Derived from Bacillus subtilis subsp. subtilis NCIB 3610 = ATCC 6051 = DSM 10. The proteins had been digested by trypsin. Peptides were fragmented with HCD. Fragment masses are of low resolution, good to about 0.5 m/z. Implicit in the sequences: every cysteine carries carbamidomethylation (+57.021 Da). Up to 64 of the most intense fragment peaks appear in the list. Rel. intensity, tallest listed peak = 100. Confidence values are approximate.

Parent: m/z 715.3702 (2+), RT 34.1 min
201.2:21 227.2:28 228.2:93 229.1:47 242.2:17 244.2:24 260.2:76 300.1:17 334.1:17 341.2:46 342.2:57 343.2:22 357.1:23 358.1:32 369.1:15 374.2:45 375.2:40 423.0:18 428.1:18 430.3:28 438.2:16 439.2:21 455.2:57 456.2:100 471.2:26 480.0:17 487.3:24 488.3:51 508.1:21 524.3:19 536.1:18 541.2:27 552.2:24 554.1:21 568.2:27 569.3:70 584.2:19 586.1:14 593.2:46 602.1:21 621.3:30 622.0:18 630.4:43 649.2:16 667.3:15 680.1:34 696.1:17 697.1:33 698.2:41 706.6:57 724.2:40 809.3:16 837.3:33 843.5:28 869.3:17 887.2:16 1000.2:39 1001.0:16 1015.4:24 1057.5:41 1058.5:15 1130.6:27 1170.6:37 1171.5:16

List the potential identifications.
- AVEDGDHIYGIIK (prob. 99%)

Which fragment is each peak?
y2 +IK at 260.2 | y4 +GI at 430.3 | y5 +Y at 593.2 | y7 +HI at 843.5 | y8^2 +D at 480.0 | y9 +G at 1015.4 | y10 +D at 1130.6 | y11^2 +E at 630.4 | y12^2 +V at 680.1 | b3 +AVE at 300.1 | b7 at 724.2 | b8 +I at 837.3 | b9 +Y at 1000.2 | b10 +G at 1057.5 | b11 +I at 1170.6 | y2-H2O at 242.2 | b6-H2O at 569.3 | b10 isotope at 1058.5 | b11 isotope at 1171.5

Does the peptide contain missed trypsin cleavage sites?
The peptide contains none.

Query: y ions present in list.
y2, y4, y5, y7, y8, y9, y10, y11 and y12.

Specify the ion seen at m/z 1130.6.
You are looking at y10 at m/z 1130.6, which corresponds to the last 10 residues (DGDHIYGIIK), charge 1+.